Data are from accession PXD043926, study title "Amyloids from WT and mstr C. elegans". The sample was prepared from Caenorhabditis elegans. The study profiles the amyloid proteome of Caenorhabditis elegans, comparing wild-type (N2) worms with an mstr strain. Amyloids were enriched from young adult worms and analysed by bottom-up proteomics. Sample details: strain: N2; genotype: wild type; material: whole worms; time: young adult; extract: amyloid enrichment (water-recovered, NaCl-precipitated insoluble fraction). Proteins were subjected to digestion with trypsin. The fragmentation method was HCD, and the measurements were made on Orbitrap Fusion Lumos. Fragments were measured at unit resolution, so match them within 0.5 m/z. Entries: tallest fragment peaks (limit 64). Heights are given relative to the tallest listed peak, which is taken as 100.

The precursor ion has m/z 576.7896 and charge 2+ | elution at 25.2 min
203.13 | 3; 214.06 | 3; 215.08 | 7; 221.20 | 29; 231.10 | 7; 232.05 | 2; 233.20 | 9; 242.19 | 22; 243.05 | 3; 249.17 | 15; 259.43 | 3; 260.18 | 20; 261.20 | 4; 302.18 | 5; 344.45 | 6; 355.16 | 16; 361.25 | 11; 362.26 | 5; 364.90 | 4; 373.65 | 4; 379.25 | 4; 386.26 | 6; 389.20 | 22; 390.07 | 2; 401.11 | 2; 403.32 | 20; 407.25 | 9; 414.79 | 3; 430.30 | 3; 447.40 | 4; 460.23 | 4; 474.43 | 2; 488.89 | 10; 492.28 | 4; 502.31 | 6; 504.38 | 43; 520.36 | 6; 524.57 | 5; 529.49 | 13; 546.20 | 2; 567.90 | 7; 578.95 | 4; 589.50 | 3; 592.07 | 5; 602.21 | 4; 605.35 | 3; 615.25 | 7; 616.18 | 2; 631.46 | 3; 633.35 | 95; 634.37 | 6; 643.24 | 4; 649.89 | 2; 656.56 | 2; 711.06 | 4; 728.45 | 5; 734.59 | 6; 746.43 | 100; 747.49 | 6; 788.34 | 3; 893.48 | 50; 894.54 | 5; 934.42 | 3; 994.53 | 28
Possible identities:
1) SATFIETPMR, confident, 99%
Precursor error: +0.1 ppm
Bonds covered: 6 of 9
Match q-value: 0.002
From protein: Alternative N-terminal open reading frame of ZYX-1 (azyx-1, A0A9J5HVW4)
Position in protein: 157-166
Taxon: Caenorhabditis elegans
Order not fixed by the main ion series: S1-A2, P8-R10
Explained peaks: 242.19 = b3-H2O; 260.18 = b3; 379.25 = a4; 386.26 = y3-NH3; 389.20 = b4-H2O; 390.07 = b4-H2O+i; 403.32 = y3; 407.25 = b4; 488.89 = y8-H2O²⁺; 502.31 = b5-H2O; 504.38 = y4; 520.36 = b5; 615.25 = y5-H2O; 616.18 = y5-H2O+i; 633.35 = y5; 634.37 = y5+i; 728.45 = y6-H2O; 746.43 = y6; 747.49 = y6+i; 893.48 = y7; 894.54 = y7+i; 994.53 = y8